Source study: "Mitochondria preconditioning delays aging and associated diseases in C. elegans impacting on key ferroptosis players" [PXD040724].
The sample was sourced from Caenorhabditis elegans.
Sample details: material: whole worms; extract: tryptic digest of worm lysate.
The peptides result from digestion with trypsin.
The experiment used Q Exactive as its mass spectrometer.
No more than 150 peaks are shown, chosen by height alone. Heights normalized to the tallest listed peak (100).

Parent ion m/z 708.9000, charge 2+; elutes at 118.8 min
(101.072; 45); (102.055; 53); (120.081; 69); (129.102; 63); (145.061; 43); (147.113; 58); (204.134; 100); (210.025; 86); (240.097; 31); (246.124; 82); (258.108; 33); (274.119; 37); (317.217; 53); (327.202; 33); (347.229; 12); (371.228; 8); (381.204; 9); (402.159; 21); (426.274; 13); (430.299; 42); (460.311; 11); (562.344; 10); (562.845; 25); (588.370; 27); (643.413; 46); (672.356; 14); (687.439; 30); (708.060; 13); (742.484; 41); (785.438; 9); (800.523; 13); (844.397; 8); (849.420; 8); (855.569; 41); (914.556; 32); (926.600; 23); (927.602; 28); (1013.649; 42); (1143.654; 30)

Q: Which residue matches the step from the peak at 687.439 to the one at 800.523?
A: They sit 113.084 apart, and that matches leucine or isoleucine (L/I) (residue mass 113.084).

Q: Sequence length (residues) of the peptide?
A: It has 12 residues.

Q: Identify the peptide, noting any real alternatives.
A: SWTQNLVQLTVK (near certain)

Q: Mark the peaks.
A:
ion	m/z
imm Q	101.072
y1-H2O	129.102
y1	147.113
a2	246.124
b2	274.119
int. NLV	327.202
y3	347.229
y4	460.311
y5	588.370
y6	687.439
y7	800.523
y8	914.556

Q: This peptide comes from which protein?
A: Carboxypeptidase (CELE_Y16B4A.2, K8ESM2), residues 1537 to 1548.

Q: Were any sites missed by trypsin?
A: No site was missed.

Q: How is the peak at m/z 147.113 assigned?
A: The peak at m/z 147.113 is y1: the last residue (K), charge 1+.